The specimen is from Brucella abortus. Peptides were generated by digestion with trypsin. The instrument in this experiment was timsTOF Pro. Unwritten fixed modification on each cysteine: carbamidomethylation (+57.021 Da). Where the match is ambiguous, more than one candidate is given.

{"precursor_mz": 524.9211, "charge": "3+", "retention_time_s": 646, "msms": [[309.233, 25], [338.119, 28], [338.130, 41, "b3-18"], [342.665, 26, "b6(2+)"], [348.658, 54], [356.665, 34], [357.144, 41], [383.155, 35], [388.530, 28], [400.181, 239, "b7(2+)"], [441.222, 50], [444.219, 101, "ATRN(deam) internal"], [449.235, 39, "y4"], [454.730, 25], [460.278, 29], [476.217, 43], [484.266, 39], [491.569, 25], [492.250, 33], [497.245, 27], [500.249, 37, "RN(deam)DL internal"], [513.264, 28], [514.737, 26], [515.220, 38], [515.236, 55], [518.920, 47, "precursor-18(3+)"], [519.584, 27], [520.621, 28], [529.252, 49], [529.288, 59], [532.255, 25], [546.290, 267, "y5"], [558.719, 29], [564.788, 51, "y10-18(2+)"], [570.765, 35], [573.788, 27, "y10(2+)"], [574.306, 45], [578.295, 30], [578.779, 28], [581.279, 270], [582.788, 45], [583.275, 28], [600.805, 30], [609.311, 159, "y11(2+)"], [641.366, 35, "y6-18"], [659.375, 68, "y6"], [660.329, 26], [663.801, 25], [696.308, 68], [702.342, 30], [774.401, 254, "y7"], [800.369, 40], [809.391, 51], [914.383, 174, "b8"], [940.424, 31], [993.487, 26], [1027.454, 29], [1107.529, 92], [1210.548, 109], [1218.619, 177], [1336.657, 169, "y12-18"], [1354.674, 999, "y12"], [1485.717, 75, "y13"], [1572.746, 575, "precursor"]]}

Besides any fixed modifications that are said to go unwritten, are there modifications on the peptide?
Yes, the peptide bears deamidation on N7.

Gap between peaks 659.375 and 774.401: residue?
The spacing comes out at 115.026. That corresponds to aspartate (D), residue mass 115.027.

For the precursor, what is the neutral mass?
1571.741 Da = 3 × (m/z − 1.00728).

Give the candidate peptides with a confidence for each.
{"SMHATRN(deam)DLPSNTK": 0.99}